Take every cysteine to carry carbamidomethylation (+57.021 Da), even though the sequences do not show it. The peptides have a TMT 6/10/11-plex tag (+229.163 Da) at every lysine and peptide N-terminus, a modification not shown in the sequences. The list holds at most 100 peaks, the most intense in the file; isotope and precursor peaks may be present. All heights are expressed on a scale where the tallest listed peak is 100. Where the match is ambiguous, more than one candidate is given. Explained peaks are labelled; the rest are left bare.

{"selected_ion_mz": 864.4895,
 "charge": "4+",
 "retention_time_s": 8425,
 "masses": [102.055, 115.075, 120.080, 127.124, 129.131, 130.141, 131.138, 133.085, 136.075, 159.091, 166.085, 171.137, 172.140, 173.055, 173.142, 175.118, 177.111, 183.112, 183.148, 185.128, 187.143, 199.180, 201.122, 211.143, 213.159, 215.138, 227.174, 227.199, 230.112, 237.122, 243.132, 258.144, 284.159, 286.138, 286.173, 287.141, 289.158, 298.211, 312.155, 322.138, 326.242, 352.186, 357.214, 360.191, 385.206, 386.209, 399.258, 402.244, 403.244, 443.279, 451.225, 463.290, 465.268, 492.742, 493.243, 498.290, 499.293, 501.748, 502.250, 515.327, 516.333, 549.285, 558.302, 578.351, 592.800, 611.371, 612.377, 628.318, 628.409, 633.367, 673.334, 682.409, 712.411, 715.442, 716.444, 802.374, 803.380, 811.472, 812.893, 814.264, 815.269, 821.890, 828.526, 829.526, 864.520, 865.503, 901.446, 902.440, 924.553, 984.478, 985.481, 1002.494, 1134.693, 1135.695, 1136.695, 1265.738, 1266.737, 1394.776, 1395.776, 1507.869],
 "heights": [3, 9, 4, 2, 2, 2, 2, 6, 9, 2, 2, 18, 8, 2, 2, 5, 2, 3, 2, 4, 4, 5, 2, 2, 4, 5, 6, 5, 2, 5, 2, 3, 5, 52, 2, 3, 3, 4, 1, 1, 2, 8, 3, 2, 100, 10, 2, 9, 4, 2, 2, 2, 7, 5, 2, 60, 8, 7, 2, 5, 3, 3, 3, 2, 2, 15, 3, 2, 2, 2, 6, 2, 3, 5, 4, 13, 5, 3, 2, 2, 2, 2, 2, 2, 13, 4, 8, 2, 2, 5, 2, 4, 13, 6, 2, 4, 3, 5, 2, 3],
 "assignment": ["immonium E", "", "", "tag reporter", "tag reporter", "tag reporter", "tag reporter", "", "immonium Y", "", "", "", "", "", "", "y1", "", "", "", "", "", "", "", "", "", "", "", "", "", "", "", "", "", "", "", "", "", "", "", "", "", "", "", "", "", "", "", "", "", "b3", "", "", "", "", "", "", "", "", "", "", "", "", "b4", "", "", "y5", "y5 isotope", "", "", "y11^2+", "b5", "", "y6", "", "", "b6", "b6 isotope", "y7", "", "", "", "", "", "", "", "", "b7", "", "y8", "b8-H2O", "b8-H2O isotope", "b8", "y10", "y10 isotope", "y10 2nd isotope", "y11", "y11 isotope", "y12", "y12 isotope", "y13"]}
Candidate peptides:
#1 GGVDDEVTLSAYITIALLEMPLLVTHSIVR (prob. 90%)
Chemical formula: C153[13C]4H261N36[15N]O47S | Calculated mass: 3453.8996 Da | Mass error: +8.5 ppm | Cleavages seen: 15 of 29 | From protein: Pregnancy zone protein (LOC506828, F1MJK3) | Species: Bos taurus

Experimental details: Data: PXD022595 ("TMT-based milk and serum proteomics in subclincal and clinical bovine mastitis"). Sample species: Bos taurus. Sample details: material: serum. The peptides result from digestion with trypsin. The peptides were measured on Q Exactive.